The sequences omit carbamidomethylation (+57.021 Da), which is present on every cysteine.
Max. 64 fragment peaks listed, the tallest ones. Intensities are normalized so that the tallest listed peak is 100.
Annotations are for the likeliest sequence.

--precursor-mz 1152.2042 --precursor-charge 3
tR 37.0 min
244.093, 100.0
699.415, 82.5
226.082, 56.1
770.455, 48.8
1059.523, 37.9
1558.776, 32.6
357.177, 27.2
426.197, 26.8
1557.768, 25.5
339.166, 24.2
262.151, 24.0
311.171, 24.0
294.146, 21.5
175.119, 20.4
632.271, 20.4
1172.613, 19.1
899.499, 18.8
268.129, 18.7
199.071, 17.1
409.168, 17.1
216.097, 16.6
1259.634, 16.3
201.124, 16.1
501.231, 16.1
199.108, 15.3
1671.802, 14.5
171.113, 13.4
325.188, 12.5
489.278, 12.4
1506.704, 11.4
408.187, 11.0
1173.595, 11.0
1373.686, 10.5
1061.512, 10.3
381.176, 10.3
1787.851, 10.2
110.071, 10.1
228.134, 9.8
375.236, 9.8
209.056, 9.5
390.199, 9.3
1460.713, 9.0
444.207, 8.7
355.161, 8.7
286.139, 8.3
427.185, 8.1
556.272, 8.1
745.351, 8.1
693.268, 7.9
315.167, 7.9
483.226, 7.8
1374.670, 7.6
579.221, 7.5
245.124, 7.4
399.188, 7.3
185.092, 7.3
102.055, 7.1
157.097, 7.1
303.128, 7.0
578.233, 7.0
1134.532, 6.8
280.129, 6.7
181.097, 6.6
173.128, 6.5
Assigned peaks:
102.06: a1
110.07: imm(H)
157.10: int. SP-CO
171.11: int. PT-CO
173.13: int. LS-CO
175.12: y1
181.10: int. PT-H2O
185.09: int. SP
199.11: int. PT
201.12: int. LS
216.10: a2
226.08: b2-H2O
228.13: int. NL
244.09: b2
245.12: y2-NH3
262.15: y2
268.13: int. SPT-H2O
286.14: int. SPT
303.13: int. SSQ
315.17: int. NLS
325.19: int. PLN
339.17: b3-H2O
357.18: b3
375.24: y3
426.20: b4-H2O
427.19: b4-NH3
444.21: b4
489.28: y4
501.23: int. PTSSQ
632.27: int. PTSSQM
699.42: y6
770.46: y7
899.50: y8
1059.52: y9
1172.61: y10
1259.63: y11
1373.69: y12
1460.71: y13
1557.77: y14
1558.78: y14 13C
1671.80: y15
Best match: ENLSPTSSQMIQQSHDNPSNSLCEAPLNISR
Certainty: 99%
PTMs: only the fixed ones
Elemental formula: C140H228N44O54S2
Error: +0.5 ppm
Bond coverage: 17 of 30

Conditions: Conditions of this sample: run type: standard. Frag. method: HCD. The peptides are synthetic standards.